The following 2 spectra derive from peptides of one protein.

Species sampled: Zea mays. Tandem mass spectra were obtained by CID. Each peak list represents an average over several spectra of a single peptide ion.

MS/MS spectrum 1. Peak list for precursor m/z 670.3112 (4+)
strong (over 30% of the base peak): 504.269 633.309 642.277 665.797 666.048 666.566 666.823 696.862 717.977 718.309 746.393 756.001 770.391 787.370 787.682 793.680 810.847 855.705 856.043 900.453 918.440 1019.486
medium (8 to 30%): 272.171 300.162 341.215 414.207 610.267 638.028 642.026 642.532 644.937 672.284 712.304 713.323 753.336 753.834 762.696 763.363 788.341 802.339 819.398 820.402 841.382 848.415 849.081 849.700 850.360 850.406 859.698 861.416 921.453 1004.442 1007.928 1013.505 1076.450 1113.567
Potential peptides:
1. IWNLHADAHDFDSHTGDLEEISR (0.99)
Identified fragments: 856.043 (y22+++ 13C), 718.309 (b12++), 793.680 (y21+++), 918.440 (y8), 633.309 (y5), 717.977 (y19+++), 666.048 (parent-NH3++++), 665.797 (parent-H2O++++), 810.847 (y14++), 855.705 (y22+++), 1019.486 (y9), 746.393 (y6), 642.277 (y22++++ 13C), 504.269 (y4), 644.937 (b17+++), 414.207 (b3), 642.532 (y22++++ 13C2), 1007.928 (y18++), 272.171 (a2), 672.284 (y18+++), 753.834 (y13++ 13C), 850.406 (b7), 610.267 (y16+++), 753.336 (y13++), 861.416 (y7), 642.026 (y22++++), 300.162 (b2), 921.453 (b8), 802.339 (y14-NH3++), 1076.450 (y19++)

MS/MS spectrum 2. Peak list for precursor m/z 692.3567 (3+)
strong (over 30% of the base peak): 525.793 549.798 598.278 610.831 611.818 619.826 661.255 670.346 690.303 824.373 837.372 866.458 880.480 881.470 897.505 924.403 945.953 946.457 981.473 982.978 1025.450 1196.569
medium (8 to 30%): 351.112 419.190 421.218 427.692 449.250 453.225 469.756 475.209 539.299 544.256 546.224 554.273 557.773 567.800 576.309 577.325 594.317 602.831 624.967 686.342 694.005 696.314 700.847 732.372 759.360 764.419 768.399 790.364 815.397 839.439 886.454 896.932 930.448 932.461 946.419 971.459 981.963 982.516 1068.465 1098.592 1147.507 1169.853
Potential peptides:
1. IAVDRDPIK[Acetyl]TSFEEWAR (0.99)
Identified fragments: 525.793 (b9++), 837.372 (y6), 924.403 (y7), 946.457 (y15++ 13C), 981.473 (y16++), 1025.450 (y8), 945.953 (y15++), 610.831 (b11-H2O++), 690.303 (y5), 881.470 (b8 13C), 619.826 (b11++), 880.480 (b8), 598.278 (y9++), 670.346 (b6), 981.963 (y16++ 13C), 576.309 (b10++), 419.190 (y6++), 686.342 (parent-H2O+++), 567.800 (b10-NH3++)

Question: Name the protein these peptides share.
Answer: Photosystem I P700 chlorophyll a apoprotein A1 (psaA, P04966).

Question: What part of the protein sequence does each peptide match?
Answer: IAVDRDPIKTSFEEWAR (12-28), IWNLHADAHDFDSHTGDLEEISR (47-69).

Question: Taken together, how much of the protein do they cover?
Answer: covered=40; length=751 residues; coverage=5%